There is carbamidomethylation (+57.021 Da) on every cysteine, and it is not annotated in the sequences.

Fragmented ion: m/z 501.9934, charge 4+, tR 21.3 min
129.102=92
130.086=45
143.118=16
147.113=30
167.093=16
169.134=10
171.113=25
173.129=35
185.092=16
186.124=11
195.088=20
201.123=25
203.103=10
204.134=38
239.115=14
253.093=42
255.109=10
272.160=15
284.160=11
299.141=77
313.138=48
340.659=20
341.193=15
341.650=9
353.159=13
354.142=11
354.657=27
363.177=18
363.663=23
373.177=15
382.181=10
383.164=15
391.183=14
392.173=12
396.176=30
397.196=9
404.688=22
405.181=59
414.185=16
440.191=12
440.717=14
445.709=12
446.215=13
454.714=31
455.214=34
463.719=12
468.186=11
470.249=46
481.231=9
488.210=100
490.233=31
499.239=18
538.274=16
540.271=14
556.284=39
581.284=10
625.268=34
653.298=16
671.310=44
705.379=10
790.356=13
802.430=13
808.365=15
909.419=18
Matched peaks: 147.11 -> y1 +K, 204.13 -> y2 +G, 341.19 -> y3 +H, 167.09 -> y5^3+ +TG, 556.28 -> y6 +G, 671.31 -> y7 +D, 808.37 -> y8 +H, 404.69 -> y8^2+, 909.42 -> y9 +T, 455.21 -> y9^2+, 488.21 -> b4, 625.27 -> b5 +H, 313.14 -> b5^2+, 363.66 -> b6^2+ +T, 414.19 -> b7^2+ +T, 463.72 -> b8^2+ +V, 499.24 -> b9^2+ +A, 129.10 -> y1-H2O, 130.09 -> y1-NH3, 186.12 -> y2-H2O, 538.27 -> y6-H2O, 653.30 -> y7-H2O, 790.36 -> y8-H2O, 396.18 -> y8-NH3^2+, 581.28 -> y12-NH3^2+, 255.11 -> b2-NH3, 354.66 -> b6-H2O^2+, 405.18 -> b7-H2O^2+, 454.71 -> b8-H2O^2+, 490.23 -> b9-H2O^2+, 143.12 -> internal VA-CO, 171.11 -> internal VA, 173.13 -> internal TV-CO, 185.09 -> internal TT-H2O, 195.09 -> internal GH, 201.12 -> internal TV, 203.10 -> internal TT, 239.12 -> internal HT, 253.09 -> internal DH, 272.16 -> internal TVA, 353.16 -> internal GTGH, 354.14 -> internal TDH
Sequence: DRTDHTTVAVTHDGTGHGK (99%)
Modifications: none
Elemental formula: C81H129N29O31
Bonds covered: 14 of 18
From protein: Inosine-5'-monophosphate dehydrogenase (guaB, Q73JB0)

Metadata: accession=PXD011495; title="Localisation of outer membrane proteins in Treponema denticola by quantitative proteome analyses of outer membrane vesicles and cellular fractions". Species sampled: Treponema denticola ATCC 35405. The proteins were cleaved with trypsin. MS/MS on Q Exactive, fragmentation by HCD.